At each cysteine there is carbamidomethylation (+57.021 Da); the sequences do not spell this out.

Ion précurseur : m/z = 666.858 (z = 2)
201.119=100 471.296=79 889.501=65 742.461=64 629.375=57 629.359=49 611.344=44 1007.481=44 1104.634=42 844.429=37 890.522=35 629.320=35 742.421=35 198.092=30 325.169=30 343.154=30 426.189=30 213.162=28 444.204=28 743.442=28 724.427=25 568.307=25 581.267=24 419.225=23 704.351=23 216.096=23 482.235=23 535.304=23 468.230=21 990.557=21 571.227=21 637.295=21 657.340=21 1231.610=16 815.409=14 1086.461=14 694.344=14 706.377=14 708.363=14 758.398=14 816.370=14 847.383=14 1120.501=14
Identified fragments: 471.296: y4, 629.359: y6 +GT, 742.461: y7 +L, 889.501: y8 +F, 990.557: y9 +T, 343.154: b3 +DIN, 444.204: b4 +T, 704.351: b6 +FL, 611.344: y6-H2O, 724.427: y7-H2O, 426.189: b4-H2O, 844.429: b8-H2O, 201.119: a2, 419.225: int. TFLG
Putative peptide: DINTFLGTPVQK
Assignment confidence: 90%
Molecular formula: C60H97N15O19
Theoretical neutral mass: 1331.7085 Da
Matched intensity: 47%
Cleavages seen: 5 of 11
Protein: Proliferation marker protein Ki-67 (MKI67, P46013)
Location: 1794-1805
Taxon: Homo sapiens
Order taken from the database: D1-N3, G7-T8, P9-K12

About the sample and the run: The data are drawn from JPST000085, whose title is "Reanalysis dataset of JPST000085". The sample material stems from Homo sapiens. iPSC (585A1) protein digest analysed without prefractionation on a 2-m monolithic silica C18 capillary column, TripleTOF 5600; searched with ProteinPilot, X!Tandem and Comet against UniProt/Swiss-Prot human, 1% FDR. Sample details: strain: 585A1 induced pluripotent stem cell line; material: cells. Proteins were cut into peptides with trypsin. Acquired on TripleTOF 5600.